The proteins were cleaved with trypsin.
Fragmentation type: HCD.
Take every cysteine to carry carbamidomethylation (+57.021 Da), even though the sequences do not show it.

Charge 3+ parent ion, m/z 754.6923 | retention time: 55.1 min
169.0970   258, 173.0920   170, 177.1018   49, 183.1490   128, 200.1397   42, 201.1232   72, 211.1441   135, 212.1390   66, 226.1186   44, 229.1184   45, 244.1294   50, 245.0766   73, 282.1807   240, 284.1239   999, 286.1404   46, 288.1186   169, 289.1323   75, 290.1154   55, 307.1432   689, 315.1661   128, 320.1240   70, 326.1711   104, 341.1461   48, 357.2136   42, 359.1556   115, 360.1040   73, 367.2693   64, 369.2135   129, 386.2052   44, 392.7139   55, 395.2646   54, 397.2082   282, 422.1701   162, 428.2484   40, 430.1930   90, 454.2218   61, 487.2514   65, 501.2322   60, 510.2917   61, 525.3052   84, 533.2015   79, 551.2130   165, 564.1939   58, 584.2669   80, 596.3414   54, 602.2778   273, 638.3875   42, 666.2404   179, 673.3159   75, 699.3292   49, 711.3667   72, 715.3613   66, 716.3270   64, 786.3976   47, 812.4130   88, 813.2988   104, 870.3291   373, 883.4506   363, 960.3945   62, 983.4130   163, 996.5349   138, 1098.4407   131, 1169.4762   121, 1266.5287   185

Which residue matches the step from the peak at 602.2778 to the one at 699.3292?
It works out to 97.0514, which fits proline (P) (residue mass 97.0528).

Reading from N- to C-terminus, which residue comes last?
K (lysine).

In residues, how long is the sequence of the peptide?
Number of residues: 21.

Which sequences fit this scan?
- TADAKDPLAIPADLGFDEDCK [99%]

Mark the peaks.
169.0970  int(PA)
173.0920  b2+
183.1490  int(PL-CO)
200.1397  int(AK)
201.1232  int(DL-CO)
211.1441  int(PL)
229.1184  int(DL)
244.1294  b5++
245.0766  int(DE)
282.1807  int(PLA)
284.1239  int(PAD)
286.1404  int(DLG)
288.1186  b3+
289.1323  y2-H2O+
290.1154  y2-NH3+
307.1432  y2+
315.1661  int(DAK)
320.1240  int(GFD)
326.1711  int(DPL)
341.1461  b4-H2O+
359.1556  b4+
360.1040  int(DED)
386.2052  int(ADAK)
395.2646  int(PLAI)
397.2082  int(DPLA)
422.1701  y3+
430.1930  int(DAKD)
487.2514  b5+
533.2015  y4-H2O+
551.2130  y4+
584.2669  b6-H2O+
602.2778  b6+
666.2404  y5+
699.3292  b7+
812.4130  b8+
870.3291  y7+
883.4506  b9+
983.4130  y8+
996.5349  b10+
1098.4407  y9+
1169.4762  y10+
1266.5287  y11+